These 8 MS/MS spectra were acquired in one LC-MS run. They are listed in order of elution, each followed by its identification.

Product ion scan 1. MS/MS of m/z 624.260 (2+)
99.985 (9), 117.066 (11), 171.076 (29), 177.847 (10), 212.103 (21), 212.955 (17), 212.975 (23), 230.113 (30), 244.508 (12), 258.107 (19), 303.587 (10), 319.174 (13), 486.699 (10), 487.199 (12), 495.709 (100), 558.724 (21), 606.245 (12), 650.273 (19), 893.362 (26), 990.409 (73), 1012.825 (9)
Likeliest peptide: (ac)-AGSPNEDSEGSR - 90%
Elemental formula: C47H74N16O24 | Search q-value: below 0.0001 | Protein's organism: Bos taurus | Precursor neutral mass: 1246.505 Da
Assigned peaks: y9++ (495.709), y9 (990.409), a3 (230.113), b2 (171.076), y8 (893.362), y11-H2O++ (558.724), internal-PN (212.103), b3 (258.107), y6 (650.273), y3 (319.174), y9-NH3++ (487.199), y9-H2O++ (486.699)

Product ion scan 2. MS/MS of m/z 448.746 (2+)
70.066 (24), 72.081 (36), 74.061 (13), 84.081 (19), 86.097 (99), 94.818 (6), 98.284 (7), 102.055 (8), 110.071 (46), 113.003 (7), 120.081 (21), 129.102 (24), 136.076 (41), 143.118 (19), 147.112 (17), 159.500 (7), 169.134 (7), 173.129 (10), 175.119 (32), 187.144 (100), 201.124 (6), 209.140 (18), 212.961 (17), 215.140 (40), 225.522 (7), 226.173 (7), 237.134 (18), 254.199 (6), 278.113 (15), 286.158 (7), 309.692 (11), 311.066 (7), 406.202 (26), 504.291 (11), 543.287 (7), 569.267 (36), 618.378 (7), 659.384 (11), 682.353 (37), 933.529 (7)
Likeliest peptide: TIIYGSSR - 98%
Elemental formula: C39H65N11O13 | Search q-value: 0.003 | Protein's organism: Bos taurus | Precursor neutral mass: 895.477 Da
Assigned peaks: a2 (187.144), immonium L/I (86.097), immonium Y (136.076), b2 (215.140), y6 (682.353), y5 (569.267), y1 (175.119), y4 (406.202), a1 (74.061)

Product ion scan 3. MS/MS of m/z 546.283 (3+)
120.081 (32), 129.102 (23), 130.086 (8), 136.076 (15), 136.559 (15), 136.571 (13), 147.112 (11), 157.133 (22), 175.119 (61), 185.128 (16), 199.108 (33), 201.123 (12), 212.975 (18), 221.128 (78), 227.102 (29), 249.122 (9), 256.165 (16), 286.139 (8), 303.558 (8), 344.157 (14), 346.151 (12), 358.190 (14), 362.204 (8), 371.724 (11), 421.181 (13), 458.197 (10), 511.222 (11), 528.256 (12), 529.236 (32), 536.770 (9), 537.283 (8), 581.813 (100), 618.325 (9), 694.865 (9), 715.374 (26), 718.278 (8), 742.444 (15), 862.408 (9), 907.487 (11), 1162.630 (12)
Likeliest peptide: TFPEPGEHPAVLASGK - 90%
Elemental formula: C74H113N19O23 | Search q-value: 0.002 | Protein's organism: Bos taurus | Precursor neutral mass: 1635.827 Da
Assigned peaks: y12++ (581.813), a2 (221.128), immonium F (120.081), y1-H2O (129.102), y8 (742.444), internal-PGEH (421.181), y12 (1162.630), y1 (147.112), y8++ (371.724), b2 (249.122), y14++ (694.865), y1-NH3 (130.086), y4 (362.204)

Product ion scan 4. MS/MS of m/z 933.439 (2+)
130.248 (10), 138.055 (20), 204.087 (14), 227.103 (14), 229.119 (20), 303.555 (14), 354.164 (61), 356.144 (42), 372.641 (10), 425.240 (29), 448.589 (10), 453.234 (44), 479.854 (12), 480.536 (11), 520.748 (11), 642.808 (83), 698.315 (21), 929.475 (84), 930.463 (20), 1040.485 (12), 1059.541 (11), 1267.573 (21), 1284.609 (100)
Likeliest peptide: (pyro)-QLEVEPEEPEGENKQK - 90%
Elemental formula: C79H124N20O32 | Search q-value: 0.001 | Protein's organism: Bos taurus | Precursor neutral mass: 1864.863 Da
Assigned peaks: y11 (1284.609), y8 (929.475), y11++ (642.808), b3 (354.164), b4 (453.234), internal-EPE (356.144), a4 (425.240), y11-NH3 (1267.573), y12-H2O++ (698.315), internal-EV (229.119), internal-EP (227.103), y9-H2O++ (520.748)

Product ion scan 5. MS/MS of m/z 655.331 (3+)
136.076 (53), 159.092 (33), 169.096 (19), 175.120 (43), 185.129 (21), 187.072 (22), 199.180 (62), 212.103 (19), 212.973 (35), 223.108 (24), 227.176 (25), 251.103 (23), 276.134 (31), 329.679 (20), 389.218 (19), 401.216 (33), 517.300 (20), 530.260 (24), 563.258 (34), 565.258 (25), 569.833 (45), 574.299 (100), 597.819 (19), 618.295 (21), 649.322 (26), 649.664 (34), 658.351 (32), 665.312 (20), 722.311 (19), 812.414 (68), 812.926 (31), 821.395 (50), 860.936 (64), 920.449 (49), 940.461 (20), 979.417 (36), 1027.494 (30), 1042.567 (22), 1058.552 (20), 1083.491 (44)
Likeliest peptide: WGPPQENLGEVVKEPER - 90%
Elemental formula: C87H134N24O28 | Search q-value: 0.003 | Protein's organism: Bos taurus | Precursor neutral mass: 1962.971 Da
Assigned peaks: y15+++ (574.299), y14++ (812.414), y15++ (860.936), y1 (175.120), parent-NH3+++ (649.664), y3 (401.216), immonium W (159.092), y5 (658.351), parent-H2O+++ (649.322), y4 (530.260), y9 (1042.567), y5++ (329.679)

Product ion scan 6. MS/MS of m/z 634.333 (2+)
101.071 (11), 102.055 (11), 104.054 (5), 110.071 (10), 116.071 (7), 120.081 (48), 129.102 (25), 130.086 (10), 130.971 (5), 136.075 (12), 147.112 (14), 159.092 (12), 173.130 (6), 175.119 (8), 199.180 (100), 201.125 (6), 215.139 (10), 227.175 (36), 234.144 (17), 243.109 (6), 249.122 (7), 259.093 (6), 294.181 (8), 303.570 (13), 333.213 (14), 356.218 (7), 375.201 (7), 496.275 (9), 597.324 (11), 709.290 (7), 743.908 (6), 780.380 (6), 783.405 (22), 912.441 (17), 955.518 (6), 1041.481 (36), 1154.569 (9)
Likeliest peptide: LLEEWTYVSK - 99%
Elemental formula: C60H90N12O18 | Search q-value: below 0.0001 | Protein's organism: Bos taurus | Precursor neutral mass: 1266.651 Da
Assigned peaks: a2 (199.180), b2 (227.175), y8 (1041.481), y1-H2O (129.102), y6 (783.405), y7 (912.441), y2 (234.144), y1 (147.112), y3 (333.213), immonium W (159.092), immonium Y (136.075), y5 (597.324), immonium E (102.055), y1-NH3 (130.086), y4 (496.275), y9 (1154.569), b3 (356.218), internal-EE (259.093)

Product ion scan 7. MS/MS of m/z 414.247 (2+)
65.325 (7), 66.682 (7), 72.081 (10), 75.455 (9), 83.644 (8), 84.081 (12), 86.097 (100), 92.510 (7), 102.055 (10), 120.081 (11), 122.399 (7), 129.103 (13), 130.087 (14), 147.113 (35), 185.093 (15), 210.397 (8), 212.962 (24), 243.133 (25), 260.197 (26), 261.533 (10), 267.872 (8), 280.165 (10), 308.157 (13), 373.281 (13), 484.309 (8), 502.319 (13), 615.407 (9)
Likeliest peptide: (pyro)-QTLEILK - 98%
Elemental formula: C38H66N8O12 | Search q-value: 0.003 | Precursor neutral mass: 826.479 Da
Assigned peaks: immonium L/I (86.097), y1 (147.113), y2 (260.197), internal-LE (243.133), a2 (185.093), y1-NH3 (130.087), y4 (502.319), y3 (373.281), b3-H2O (308.157), y1-H2O (129.103), immonium K-NH3 (84.081), immonium E (102.055), y5 (615.407), y4-H2O (484.309)

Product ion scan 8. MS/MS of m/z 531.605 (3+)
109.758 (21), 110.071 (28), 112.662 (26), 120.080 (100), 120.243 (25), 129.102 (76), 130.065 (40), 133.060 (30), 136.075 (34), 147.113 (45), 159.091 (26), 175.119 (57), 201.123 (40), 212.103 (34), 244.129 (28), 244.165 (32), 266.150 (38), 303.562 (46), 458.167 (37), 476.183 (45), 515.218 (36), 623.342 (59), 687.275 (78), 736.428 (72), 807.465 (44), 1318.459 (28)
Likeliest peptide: QMTDPNVALSFLEK - 90%
Elemental formula: C70H113N17O23S | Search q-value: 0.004 | Protein's organism: Bos taurus | Precursor neutral mass: 1591.793 Da
Assigned peaks: immonium F (120.080), b6 (687.275), y1-H2O (129.102), y6 (736.428), y5 (623.342), b4 (476.183), y1 (147.113), y7 (807.465), internal-LS (201.123), internal-PN (212.103)

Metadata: Taxon: Bos taurus. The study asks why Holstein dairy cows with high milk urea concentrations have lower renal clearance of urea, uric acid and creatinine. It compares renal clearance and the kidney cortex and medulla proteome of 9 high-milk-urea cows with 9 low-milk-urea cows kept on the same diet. Sample conditions: strain: German Holstein; material: kidney cortex and medulla; medium: total mixed ration, 15% crude protein. The enzyme used for digestion was trypsin. Acquisition instrument: Q Exactive HF.